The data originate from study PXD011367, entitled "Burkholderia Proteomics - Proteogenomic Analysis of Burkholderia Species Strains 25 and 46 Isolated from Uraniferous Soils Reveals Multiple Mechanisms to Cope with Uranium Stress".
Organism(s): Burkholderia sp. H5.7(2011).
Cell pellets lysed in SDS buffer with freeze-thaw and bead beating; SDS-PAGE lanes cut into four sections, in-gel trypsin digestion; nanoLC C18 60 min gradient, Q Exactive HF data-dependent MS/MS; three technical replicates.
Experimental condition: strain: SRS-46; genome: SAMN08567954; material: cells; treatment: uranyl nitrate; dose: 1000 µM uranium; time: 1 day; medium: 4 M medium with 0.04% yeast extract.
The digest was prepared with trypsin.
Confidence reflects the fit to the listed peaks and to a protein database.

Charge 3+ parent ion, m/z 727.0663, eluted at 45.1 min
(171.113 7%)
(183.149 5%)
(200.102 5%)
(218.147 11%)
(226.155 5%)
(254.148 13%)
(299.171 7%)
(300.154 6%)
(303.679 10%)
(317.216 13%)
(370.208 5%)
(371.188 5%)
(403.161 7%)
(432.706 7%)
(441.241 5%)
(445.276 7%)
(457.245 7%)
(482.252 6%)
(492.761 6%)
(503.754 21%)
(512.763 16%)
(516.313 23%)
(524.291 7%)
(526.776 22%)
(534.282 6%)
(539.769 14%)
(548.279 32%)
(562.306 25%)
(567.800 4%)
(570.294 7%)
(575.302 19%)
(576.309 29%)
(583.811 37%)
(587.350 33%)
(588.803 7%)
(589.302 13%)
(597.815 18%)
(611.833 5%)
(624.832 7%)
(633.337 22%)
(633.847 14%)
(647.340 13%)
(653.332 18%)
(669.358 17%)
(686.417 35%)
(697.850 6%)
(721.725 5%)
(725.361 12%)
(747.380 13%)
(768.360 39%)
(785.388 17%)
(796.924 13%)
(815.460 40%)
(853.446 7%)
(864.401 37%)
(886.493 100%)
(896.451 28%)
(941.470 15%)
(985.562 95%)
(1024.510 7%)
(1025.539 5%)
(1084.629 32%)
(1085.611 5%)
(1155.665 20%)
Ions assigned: 171.113 [internal-AV], 200.102 [internal-QA], 218.147 [y(2)], 226.155 [a(2)], 254.148 [b(2)], 299.171 [internal-QAV], 300.154 [internal-VAE], 317.216 [y(3)], 370.208 [internal-VAAQ], 371.188 [internal-AEVA], 445.276 [y(4)], 503.754 [b(8)-H2O 2+], 512.763 [b(8) 2+], 516.313 [y(5)], 524.291 [b(4)], 539.769 [b(9)-NH3 2+], 548.279 [b(9) 2+], 587.350 [y(6)], 588.803 [b(10)-H2O 2+], 589.302 [b(10)-NH3 2+], 597.815 [b(10) 2+], 633.847 [y(13)-NH3 2+], 647.340 [b(11) 2+], 653.332 [b(5)], 686.417 [y(7)], 747.380 [b(13) 2+], 768.360 [b(6)], 796.924 [b(14) 2+], 815.460 [y(8)], 886.493 [y(9)], 896.451 [b(7)], 985.562 [y(10)], 1024.510 [b(8)], 1084.629 [y(11)], 1155.665 [y(12)]
Call: [+43.0058]-PLNREDKQAVVAEVAAQVAK
Probability correct: 85%
Other contenders: none in contention
Modifications: carbamylation on the N-terminus; Molecular formula: C93H159N29O31; Calculated mass: 2178.1757 Da; Precursor mass error: +0.6 ppm; Backbone bonds with an ion: 16 of 19